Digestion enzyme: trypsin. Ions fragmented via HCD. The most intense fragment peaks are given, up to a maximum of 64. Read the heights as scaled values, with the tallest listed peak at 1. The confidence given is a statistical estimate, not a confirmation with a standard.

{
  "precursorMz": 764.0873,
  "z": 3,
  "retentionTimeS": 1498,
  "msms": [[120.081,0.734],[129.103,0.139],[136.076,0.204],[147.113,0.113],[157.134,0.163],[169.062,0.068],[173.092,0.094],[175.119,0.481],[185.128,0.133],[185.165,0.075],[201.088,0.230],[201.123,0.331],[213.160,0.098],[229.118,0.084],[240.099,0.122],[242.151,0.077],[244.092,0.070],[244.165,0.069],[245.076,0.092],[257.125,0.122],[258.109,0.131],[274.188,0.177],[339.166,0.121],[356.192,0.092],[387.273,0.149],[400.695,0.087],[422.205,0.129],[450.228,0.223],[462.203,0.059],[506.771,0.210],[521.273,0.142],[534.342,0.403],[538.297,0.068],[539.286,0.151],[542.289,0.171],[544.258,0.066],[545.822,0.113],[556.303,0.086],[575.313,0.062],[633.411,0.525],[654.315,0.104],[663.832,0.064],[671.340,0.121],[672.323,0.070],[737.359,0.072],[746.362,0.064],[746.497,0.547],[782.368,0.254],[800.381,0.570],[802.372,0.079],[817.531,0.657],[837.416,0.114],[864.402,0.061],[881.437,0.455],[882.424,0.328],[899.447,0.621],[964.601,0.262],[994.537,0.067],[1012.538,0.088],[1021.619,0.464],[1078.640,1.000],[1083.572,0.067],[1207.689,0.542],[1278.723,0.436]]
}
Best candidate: QQVTVDEVLAEGGFALVFLVR (confidence 50%); or QQVTVDEVLAEGGFAIVFLVR (confidence 50%)
These differ only by I and L, which have the same mass.
Precursor neutral mass: 2289.240 Da
Annotation, taking the likeliest candidate:
y1 +R 175.12
y2 +V 274.19
y3 +L 387.27
y4 +F 534.34
y5 +V 633.41
y6 +L 746.50
y7 +A 817.53
y8 +F 964.60
y9 +G 1021.62
y10 +G 1078.64
y11 +E 1207.69
y12 +A 1278.72
b2 +QQ 257.13
b3 +V 356.19
b6 +TVD 671.34
b7 +E 800.38
b8 +V 899.45
b9 +L 1012.54
b10 +A 1083.57
b2-NH3 240.10
b3-NH3 339.17
b5-H2O 538.30
b5-NH3 539.29
b6-NH3 654.32
b7-H2O 782.37
b8-H2O 881.44
b8-NH3 882.42
LA-CO internal 157.13
AE-CO internal 173.09
LA internal 185.13
VL-CO internal 185.17
AE internal 201.09
VT internal 201.12
VL internal 213.16
EV internal 229.12
EGG internal 244.09
DE internal 245.08
AEG internal 258.11
immonium F 120.08